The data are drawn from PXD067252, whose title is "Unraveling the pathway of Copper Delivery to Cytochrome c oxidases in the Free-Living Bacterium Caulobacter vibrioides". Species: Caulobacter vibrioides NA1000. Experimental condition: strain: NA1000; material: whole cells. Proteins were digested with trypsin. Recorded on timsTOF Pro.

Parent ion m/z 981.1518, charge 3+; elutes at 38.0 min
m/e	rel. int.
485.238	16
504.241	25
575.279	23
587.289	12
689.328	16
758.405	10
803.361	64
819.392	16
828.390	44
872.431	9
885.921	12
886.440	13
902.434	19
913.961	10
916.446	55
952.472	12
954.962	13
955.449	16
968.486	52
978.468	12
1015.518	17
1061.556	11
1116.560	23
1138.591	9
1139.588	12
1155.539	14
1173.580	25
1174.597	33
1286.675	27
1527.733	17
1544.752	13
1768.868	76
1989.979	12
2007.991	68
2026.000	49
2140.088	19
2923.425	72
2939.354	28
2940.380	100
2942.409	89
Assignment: DNRVPVTADAVC[Carbamidomethyl]QTQLGTVINNADDVR
Certainty: 99%
Calculated monoisotopic mass: 2940.4359 Da; Error: -0.8 ppm; Cleavages seen: 14 of 26; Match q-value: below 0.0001; Protein match: UDP-3-O-acyl-N-acetylglucosamine deacetylase (lpxC, A0A0H3C9F2); Location: 52-78; Observed mass: 2940.434 Da; Stretches of unproven order: D1-V4, P5-D9, A10-V11, C12-Q13, D24-R27
Ion assignments: 504.241 (y4), 575.279 (y5), 689.328 (y6), 803.361 (y7), 916.446 (y8), 1015.518 (y9), 1116.560 (y10), 1173.580 (y11), 587.289 (y11^2), 1286.675 (y12), 758.405 (y14^2), 902.434 (y16^2), 485.238 (b4), 968.486 (b9), 1138.591 (b11), 1527.733 (b14), 828.390 (b15^2), 1768.868 (b16), 2026.000 (b19), 978.468 (y18-18^2), 819.392 (b15-18^2), 954.962 (b18-18^2), 955.449 (b18-17^2), 2007.991 (b19-18), 1139.588 (b11 iso1)